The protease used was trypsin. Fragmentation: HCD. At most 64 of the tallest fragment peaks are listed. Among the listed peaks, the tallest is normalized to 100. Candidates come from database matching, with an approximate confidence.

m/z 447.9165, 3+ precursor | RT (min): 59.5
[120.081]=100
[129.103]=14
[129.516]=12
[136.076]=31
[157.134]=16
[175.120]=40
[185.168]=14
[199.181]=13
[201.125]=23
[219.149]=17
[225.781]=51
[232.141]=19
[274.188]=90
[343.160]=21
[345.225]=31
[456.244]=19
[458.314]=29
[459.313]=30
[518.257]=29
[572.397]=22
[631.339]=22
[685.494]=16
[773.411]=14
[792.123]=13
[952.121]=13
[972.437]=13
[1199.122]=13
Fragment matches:
mz,ion
175.120,y1
274.188,y2
518.257,y4
631.339,y5
773.411,y7
343.160,b3
456.244,b4
201.125,a2
Ranking: {"LDNLIAAIEDVR": "secure, 99%"}
Chemical formula: C58H100N16O20
Monoisotopic mass: 1340.7300 Da
Error: -1.7 ppm
Share of listed intensity explained: 36%
Bond coverage: 7 of 11